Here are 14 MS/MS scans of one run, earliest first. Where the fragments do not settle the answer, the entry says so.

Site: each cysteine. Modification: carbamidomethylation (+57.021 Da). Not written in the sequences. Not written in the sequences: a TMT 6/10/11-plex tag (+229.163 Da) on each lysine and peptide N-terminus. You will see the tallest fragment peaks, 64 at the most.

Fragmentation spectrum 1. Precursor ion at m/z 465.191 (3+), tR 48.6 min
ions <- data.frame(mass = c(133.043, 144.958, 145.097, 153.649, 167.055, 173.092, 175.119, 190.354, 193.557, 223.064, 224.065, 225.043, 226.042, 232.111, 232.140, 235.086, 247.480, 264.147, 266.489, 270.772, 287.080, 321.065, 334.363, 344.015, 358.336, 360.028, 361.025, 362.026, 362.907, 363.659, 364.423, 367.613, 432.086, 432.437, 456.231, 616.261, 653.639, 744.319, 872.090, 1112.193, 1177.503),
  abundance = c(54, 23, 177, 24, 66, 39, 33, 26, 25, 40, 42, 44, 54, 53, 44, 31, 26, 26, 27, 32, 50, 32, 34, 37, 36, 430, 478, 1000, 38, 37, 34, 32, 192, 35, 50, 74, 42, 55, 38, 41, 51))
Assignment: not identified

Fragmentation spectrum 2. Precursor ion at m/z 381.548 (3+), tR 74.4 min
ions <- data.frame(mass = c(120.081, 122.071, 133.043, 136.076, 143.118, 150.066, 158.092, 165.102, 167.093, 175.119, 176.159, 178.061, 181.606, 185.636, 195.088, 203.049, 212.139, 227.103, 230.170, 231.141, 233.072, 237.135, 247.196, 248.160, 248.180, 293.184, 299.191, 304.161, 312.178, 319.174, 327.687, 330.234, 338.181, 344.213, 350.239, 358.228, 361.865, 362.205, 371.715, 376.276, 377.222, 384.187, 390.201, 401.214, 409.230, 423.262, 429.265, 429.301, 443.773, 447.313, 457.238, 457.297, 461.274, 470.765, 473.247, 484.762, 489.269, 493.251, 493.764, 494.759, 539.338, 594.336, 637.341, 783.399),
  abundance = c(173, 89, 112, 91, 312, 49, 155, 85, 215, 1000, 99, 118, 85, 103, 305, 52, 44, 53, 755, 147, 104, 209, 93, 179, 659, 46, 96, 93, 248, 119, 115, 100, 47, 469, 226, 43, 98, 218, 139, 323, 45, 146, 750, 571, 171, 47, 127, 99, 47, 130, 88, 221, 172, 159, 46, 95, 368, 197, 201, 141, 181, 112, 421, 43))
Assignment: CVPRPER, medium, 75%
Peak annotations: 175.119 = y1 +R; 304.161 = y2 +E; 401.214 = y3 +P; 327.687 = y5++ +PR; 377.222 = y6++ +V; 390.201 = b1 +C; 489.269 = b2 +V; 371.715 = b4++ +PR; 484.762 = b6++ +PE; 158.092 = y1-NH3; 384.187 = y3-NH3; 637.341 = y5-NH3; 319.174 = y5-NH3++; 362.205 = a1; 461.274 = a2; 133.043 = Imm-C(cam); 230.170 = whole tag

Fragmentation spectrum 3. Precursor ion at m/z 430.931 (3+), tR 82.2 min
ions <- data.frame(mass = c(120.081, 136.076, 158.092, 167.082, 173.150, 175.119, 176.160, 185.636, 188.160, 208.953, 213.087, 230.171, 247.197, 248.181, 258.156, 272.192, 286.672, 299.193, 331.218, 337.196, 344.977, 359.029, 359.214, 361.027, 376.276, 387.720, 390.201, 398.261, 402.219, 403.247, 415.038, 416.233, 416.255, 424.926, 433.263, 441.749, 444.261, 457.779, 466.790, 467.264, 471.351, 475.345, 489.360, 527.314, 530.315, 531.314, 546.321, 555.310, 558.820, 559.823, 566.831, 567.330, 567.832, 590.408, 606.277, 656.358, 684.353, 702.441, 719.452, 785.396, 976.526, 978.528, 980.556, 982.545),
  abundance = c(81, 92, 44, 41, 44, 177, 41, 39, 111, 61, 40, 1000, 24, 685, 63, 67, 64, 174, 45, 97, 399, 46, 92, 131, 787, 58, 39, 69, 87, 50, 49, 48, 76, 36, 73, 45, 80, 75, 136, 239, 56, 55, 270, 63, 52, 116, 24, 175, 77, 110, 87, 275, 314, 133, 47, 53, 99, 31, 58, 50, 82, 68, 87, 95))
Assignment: EGRETLK, fairly high, 95%
Modified residues: only the fixed ones
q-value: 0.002
Peak annotations: 376.276 = y1 +K; 489.360 = y2 +L; 590.408 = y3 +T; 719.452 = y4 +E; 466.790 = y6++ +GR; 359.214 = b1 +E; 416.233 = b2 +G; 286.672 = b3++ +R; 471.351 = y2-H2O; 555.310 = b3-NH3; 684.353 = b4-NH3; 785.396 = b5-NH3; 331.218 = a1; 424.926 = precursor-H2O+++; 230.171 = whole tag

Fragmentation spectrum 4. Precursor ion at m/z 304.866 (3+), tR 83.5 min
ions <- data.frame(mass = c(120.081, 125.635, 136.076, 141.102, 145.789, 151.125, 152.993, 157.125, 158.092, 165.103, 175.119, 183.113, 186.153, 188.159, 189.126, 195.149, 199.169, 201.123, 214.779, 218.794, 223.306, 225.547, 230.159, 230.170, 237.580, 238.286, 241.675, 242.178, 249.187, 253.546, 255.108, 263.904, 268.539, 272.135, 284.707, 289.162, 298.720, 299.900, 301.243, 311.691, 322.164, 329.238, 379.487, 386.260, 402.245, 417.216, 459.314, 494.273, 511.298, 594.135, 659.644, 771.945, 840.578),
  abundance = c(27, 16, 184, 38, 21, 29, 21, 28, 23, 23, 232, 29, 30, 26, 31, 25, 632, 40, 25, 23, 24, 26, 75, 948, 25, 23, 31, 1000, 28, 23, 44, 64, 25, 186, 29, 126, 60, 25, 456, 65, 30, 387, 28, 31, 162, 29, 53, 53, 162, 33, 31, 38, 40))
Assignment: none found

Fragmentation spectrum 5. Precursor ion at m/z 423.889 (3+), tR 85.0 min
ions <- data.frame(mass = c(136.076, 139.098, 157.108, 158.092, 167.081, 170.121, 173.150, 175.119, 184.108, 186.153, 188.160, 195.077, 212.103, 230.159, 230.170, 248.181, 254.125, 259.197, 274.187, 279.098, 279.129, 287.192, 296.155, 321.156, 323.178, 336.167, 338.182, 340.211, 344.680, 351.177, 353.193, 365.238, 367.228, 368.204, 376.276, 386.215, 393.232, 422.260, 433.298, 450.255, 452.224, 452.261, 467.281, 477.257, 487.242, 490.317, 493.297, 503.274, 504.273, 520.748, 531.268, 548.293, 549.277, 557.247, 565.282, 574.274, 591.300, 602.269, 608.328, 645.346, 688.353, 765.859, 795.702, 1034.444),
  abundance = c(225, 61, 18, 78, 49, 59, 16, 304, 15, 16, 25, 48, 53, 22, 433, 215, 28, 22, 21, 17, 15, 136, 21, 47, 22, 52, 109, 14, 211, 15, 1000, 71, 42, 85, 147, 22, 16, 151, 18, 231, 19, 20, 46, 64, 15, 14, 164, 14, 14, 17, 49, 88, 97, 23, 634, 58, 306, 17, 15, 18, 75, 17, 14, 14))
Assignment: GYDPNRYR, fairly high, 90%
Modified residues: only the fixed ones
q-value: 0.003
Peak annotations: 175.119 = y1 +R; 338.182 = y2 +Y; 608.328 = y4 +NR; 353.193 = y5++ +P; 287.192 = b1 +G; 450.255 = b2 +Y; 565.282 = b3 +D; 157.108 = y1-H2O; 158.092 = y1-NH3; 321.156 = y2-NH3; 477.257 = y3-NH3; 591.300 = y4-NH3; 296.155 = y4-NH3++; 688.353 = y5-NH3; 344.680 = y5-NH3++; 259.197 = a1; 422.260 = a2; 184.108 = internal PN-CO; 212.103 = internal PN; 279.098 = internal YD; 368.204 = internal PNR; 531.268 = internal PNRY; 136.076 = Imm-Y; 230.170 = whole tag

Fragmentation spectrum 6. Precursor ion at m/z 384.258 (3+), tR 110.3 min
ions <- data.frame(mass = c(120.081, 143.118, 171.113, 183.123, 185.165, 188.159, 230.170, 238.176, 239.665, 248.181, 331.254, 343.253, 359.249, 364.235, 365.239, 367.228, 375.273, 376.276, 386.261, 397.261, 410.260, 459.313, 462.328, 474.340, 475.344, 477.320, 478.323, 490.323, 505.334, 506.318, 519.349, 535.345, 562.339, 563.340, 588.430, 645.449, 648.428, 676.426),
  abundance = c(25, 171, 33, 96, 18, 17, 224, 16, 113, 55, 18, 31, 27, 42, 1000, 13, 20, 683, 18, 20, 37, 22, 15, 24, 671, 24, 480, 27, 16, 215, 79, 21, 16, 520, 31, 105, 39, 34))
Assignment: unknown

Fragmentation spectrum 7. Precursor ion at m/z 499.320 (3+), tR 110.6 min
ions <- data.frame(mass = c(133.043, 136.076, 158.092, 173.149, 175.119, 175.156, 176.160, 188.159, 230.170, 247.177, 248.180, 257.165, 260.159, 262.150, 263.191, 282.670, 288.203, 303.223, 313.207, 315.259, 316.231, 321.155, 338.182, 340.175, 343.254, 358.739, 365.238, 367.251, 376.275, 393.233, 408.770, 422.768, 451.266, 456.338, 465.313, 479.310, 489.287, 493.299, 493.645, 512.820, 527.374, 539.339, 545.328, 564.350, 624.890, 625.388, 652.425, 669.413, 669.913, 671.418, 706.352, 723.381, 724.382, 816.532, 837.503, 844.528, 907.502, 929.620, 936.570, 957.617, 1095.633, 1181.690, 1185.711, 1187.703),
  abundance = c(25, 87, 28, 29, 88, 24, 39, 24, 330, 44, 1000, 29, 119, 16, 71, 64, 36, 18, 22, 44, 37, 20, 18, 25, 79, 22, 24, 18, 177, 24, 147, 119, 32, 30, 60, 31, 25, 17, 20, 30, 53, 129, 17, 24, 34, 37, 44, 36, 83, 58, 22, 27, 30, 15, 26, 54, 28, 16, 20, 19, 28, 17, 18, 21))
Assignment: no confident match

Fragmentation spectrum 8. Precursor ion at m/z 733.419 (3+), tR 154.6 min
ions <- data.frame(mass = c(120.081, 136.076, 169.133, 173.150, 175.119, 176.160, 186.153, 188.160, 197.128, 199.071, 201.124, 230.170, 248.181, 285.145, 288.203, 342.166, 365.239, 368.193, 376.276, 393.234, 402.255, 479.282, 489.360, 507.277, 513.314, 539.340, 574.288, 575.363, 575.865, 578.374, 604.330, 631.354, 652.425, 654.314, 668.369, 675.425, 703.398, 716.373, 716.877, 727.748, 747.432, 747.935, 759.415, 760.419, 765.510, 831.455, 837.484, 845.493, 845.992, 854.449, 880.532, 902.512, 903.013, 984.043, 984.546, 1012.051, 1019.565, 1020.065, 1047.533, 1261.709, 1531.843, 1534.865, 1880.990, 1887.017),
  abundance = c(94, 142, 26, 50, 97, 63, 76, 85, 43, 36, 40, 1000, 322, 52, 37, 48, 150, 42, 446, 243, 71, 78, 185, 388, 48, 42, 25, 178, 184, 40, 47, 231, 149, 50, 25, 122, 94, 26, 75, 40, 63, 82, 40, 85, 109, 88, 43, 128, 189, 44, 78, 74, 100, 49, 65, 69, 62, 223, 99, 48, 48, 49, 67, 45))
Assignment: no peptide assigned
A peptide near this m/z would explain some peaks: YNPVGASELRDLYLK [z=3] - 376.276 = y1; 489.360 = y2; 507.277 = b2; 604.330 = b3; 652.425 = y3; 703.398 = b4; 760.419 = b5; 765.510 = y4; 831.455 = b6; 880.532 = y5; 1047.533 = b8

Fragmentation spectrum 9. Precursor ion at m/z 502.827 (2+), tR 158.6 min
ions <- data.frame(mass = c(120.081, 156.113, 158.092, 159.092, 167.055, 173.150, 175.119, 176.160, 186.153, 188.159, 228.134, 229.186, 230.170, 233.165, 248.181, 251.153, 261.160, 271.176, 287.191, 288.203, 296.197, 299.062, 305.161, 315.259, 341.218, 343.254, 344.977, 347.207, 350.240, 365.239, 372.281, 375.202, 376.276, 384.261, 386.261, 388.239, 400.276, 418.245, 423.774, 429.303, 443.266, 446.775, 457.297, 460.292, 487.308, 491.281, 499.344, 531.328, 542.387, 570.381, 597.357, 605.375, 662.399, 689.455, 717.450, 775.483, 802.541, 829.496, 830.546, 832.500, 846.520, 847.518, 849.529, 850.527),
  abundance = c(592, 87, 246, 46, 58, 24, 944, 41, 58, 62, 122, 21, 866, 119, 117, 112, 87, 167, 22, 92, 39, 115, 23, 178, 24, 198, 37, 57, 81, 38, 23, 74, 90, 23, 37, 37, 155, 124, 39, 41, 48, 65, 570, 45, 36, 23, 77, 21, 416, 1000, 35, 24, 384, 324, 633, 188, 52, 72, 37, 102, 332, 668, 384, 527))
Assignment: LGGLFLR, medium, 75% or IGGLFIR, very low, 5%
Peak annotations (top candidate): 175.119 = y1 +R; 288.203 = y2 +L; 605.375 = y5 +GLF; 662.399 = y6 +G; 343.254 = b1 +L; 400.276 = b2 +G; 457.297 = b3 +G; 570.381 = b4 +L; 717.450 = b5 +F; 158.092 = y1-NH3; 271.176 = y2-NH3; 418.245 = y3-NH3; 531.328 = y4-NH3; 315.259 = a1; 372.281 = a2; 429.303 = a3; 542.387 = a4; 689.455 = a5; 228.134 = internal GGL; 233.165 = internal LF-CO; 261.160 = internal LF; 375.202 = internal GGLF; 120.081 = Imm-F; 230.170 = whole tag

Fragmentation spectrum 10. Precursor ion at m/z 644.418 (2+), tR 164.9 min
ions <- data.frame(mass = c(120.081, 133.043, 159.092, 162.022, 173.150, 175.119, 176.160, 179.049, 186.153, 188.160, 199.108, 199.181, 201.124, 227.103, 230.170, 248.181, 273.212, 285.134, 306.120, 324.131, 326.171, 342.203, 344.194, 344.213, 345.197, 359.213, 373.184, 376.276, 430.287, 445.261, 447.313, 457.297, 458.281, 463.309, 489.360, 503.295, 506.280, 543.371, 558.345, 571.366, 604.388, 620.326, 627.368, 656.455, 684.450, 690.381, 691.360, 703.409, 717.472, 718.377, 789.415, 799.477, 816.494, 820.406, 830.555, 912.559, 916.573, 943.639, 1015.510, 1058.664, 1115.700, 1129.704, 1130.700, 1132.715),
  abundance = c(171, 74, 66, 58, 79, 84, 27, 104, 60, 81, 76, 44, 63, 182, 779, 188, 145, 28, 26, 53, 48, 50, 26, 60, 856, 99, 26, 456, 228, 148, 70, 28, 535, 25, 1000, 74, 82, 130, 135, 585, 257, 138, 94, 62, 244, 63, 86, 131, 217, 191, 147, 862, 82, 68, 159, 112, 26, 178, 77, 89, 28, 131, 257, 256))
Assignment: DLLLDLK, fairly high, 90%
Modified residues: only the fixed ones
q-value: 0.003
Peak annotations: 376.276 = y1 +K; 489.360 = y2 +L; 604.388 = y3 +D; 717.472 = y4 +L; 830.555 = y5 +L; 943.639 = y6 +L; 345.197 = b1 +D; 458.281 = b2 +L; 571.366 = b3 +L; 684.450 = b4 +L; 799.477 = b5 +D; 912.559 = b6 +L; 430.287 = a2; 543.371 = a3; 656.455 = a4; 342.203 = internal LLD; 230.170 = whole tag
Likely co-fragmented peptide: NTLCAPEVISLINTR [z=3] - 175.119 = y1; 445.261 = b2; 503.295 = y4; 558.345 = b3; 703.409 = y6; 718.377 = b4; 789.415 = b5; 816.494 = y7; 1015.510 = b7

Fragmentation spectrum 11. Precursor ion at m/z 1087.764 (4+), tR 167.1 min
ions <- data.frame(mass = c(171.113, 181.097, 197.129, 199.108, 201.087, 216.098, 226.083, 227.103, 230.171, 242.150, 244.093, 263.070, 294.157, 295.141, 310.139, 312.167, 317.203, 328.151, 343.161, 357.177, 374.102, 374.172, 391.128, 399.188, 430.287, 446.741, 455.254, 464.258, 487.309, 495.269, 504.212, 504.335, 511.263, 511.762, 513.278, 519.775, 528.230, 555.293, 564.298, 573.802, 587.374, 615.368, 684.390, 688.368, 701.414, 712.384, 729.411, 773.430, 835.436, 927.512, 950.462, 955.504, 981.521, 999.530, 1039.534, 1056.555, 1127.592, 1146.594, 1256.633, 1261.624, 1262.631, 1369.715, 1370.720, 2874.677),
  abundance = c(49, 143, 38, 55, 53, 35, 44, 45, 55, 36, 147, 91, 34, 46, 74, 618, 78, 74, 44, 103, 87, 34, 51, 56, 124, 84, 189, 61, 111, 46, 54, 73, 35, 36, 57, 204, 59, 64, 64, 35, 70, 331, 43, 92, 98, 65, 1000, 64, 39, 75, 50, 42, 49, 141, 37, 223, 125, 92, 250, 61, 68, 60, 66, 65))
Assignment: no peptide assigned

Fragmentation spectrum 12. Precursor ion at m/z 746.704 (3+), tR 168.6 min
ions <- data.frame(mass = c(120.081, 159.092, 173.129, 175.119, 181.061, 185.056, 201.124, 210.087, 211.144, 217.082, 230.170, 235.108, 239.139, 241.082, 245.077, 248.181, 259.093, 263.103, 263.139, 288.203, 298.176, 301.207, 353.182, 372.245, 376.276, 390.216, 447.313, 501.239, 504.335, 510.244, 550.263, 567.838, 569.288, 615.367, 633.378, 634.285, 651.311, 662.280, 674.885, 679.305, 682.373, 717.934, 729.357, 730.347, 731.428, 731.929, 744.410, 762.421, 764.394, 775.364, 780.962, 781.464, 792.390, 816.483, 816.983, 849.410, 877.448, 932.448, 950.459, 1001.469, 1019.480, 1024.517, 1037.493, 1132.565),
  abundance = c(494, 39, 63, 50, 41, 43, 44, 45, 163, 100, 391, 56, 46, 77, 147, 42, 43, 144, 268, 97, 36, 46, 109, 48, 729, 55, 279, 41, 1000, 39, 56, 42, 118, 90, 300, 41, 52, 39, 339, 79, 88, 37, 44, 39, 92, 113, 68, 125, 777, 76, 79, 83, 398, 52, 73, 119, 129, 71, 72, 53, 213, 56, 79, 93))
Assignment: unassigned

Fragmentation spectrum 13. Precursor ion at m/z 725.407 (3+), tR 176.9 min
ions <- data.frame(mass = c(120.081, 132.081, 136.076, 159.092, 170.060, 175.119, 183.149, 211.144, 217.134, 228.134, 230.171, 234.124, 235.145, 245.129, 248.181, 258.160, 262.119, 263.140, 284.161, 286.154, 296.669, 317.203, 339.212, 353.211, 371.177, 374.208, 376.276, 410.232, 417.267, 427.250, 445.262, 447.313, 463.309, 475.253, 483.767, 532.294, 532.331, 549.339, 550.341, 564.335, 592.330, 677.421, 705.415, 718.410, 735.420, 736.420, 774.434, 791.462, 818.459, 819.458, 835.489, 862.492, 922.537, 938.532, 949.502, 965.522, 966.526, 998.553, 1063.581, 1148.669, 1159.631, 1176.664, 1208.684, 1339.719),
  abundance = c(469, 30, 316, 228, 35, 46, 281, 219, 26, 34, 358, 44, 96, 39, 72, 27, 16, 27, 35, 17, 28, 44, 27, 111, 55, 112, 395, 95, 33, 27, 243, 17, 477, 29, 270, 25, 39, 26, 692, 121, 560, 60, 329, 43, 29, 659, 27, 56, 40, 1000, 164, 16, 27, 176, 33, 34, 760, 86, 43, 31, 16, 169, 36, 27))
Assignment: not identified

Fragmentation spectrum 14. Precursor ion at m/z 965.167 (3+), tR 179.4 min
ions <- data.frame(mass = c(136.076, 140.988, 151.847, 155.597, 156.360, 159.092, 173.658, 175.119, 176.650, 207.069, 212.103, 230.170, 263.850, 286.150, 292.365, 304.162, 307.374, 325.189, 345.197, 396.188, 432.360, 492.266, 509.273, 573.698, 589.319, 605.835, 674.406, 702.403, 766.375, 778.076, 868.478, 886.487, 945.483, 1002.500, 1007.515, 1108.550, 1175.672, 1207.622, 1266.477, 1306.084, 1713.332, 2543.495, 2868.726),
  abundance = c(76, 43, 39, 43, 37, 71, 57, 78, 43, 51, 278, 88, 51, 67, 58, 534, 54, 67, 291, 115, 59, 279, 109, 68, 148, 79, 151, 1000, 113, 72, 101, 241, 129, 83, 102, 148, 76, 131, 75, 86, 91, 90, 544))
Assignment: DFPIPSPNLYSQLNALQFTVDER, fairly high, 90%
Modified residues: only the fixed ones
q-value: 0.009
Peak annotations: 175.119 = y1 +R; 304.162 = y2 +E; 766.375 = y6; 1007.515 = y8 +LQ; 345.197 = b1 +D; 492.266 = b2 +F; 589.319 = b3 +P; 702.403 = b4 +I; 886.487 = b6 +PS; 286.150 = y2-H2O; 868.478 = b6-H2O; 674.406 = a4; 212.103 = internal PN; 325.189 = internal PNL; 396.188 = internal PSPN; 509.273 = internal PSPNL; 136.076 = Imm-Y; 230.170 = whole tag

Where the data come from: Organism: Homo sapiens. Sample details: material: lung tissue; clinical group: never-smoker lung adenocarcinoma without EGFR or ALK alteration; extract: tryptic peptides, high-pH reversed-phase fraction, global proteome; fraction: 7. Digestion was done with trypsin. Fragmentation by HCD; spectra measured on Q Exactive.